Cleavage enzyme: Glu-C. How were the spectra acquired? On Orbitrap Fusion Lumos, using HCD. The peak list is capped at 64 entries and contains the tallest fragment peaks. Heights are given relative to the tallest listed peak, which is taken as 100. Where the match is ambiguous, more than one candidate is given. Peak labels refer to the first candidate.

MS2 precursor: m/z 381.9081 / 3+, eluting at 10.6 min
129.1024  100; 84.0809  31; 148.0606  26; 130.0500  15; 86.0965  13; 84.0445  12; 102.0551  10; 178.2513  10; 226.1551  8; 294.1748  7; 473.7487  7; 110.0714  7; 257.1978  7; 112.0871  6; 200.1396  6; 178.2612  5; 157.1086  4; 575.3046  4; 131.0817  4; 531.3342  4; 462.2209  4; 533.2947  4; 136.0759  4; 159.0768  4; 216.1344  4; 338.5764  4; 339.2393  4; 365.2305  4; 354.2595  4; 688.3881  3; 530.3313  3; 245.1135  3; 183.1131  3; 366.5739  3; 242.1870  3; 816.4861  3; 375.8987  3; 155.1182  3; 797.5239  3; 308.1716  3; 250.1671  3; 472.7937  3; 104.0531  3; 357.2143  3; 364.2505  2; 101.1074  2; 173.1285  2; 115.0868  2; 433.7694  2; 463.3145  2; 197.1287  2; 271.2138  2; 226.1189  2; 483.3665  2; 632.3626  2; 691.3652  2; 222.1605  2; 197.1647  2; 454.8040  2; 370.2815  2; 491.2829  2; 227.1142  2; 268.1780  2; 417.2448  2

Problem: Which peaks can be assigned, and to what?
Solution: y1 (148.06), y4 (462.22), y5 (575.30), y6 (688.39), y7 (816.49), y8++ (472.79), b2 (200.14), b8++ (463.31), y1-H2O (130.05), b2-NH3 (183.11), b8-NH3++ (454.80), LKD internal (357.21), KKL internal (370.28), KKLL internal (483.37), immonium E-H2O (84.04), immonium K-NH3 (84.08), immonium L/I (86.10), immonium K (101.11), immonium E (102.06)

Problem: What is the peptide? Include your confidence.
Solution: AKKKLLKDAE
Assignment confidence: secure, 99%

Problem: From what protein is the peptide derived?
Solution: Myosin-10 (MYH10, P35580), residues 1393 to 1402.

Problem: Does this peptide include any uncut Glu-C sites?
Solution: No.